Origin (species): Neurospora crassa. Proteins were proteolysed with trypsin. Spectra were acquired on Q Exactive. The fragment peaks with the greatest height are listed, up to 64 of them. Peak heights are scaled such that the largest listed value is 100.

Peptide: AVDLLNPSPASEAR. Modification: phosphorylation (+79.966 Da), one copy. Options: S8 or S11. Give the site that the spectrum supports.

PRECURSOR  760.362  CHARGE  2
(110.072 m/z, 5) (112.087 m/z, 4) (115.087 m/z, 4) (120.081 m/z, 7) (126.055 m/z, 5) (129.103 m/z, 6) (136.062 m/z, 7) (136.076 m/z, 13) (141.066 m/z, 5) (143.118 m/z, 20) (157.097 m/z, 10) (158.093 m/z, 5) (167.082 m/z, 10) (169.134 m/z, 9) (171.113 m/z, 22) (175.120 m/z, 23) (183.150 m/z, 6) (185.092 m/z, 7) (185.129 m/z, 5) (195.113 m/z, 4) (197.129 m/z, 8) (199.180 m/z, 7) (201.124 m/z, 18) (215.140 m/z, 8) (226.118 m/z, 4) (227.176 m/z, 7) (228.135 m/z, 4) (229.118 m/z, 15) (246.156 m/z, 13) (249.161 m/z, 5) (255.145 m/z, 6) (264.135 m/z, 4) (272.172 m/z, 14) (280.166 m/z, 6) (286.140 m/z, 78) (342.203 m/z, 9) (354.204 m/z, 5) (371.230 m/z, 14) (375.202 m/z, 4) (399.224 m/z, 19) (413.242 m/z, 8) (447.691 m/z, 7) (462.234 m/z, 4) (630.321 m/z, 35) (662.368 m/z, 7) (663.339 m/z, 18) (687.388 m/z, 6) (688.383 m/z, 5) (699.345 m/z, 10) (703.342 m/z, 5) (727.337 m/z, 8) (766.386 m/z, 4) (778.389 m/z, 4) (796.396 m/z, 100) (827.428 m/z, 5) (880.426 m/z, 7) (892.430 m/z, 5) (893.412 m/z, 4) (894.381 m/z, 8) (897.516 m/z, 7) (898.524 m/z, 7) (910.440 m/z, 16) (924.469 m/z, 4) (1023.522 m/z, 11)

The location is S8: AVDLLNPS(ph)PASEAR. When tested against y4 at 462.234 and y6 at 630.321, the placement at S8 holds and the placement at S11 does not.

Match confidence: 0.99
Peaks accounted for:
175.120,y1
246.156,y2
375.202,y3
462.234,y4
630.321,y6
894.381,y8
447.691,y8++
171.113,b2
286.140,b3
399.224,b4
158.093,y1-NH3
699.345,y7-H3PO4
796.396,y8-H3PO4
910.440,y9-H3PO4
1023.522,y10-H3PO4
143.118,a2
371.230,a4
199.180,int. LL-CO
201.124,int. DL-CO
227.176,int. LL
228.135,int. LN
229.118,int. DL
342.203,int. DLL
112.087,Imm-R-NH3